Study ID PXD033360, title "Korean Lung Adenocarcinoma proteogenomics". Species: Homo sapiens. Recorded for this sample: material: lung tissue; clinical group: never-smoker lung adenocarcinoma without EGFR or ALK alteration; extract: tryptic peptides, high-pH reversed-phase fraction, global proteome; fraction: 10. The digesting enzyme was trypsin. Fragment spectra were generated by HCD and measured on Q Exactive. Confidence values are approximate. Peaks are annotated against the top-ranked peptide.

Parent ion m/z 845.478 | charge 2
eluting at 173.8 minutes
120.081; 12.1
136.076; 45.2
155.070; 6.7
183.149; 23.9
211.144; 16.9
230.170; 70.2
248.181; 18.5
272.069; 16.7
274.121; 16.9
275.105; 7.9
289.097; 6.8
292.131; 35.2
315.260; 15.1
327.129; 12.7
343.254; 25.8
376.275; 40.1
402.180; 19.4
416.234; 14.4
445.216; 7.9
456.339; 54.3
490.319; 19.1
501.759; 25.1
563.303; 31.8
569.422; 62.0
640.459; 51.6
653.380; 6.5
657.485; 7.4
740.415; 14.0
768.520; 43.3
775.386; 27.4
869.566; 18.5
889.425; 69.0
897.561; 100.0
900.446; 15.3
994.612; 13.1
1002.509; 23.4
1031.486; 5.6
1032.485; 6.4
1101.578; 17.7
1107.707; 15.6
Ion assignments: 136.076 (imm Y); 183.149 (internal PL-CO); 211.144 (internal PL); 230.170 (tag ion); 274.121 (y2-H2O); 289.097 (internal QC(cam)); 292.131 (y2); 315.260 (a1); 343.254 (b1); 402.180 (y3-H2O); 456.339 (b2); 569.422 (b3); 640.459 (b4); 768.520 (b5); 869.566 (a6); 897.561 (b6); 994.612 (b7); 1032.485 (y8-H2O); 1107.707 (b8)
Call: (tmt)-LLIAQEPLYQC(cam)L, near certain, 99%
PTMs: a TMT 6/10/11-plex tag on the N-terminus and carbamidomethylation on C11; Molecular formula: C75[13C]4H129N16[15N]O21S; Calculated monoisotopic mass: 1688.9374 Da; Intensity explained: 62%; Bonds covered: 9 of 11; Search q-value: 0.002; Species: Homo sapiens; Specificity: one end was not made by the enzyme; Order not shown by the fragments: Y9-Q10, C11-L12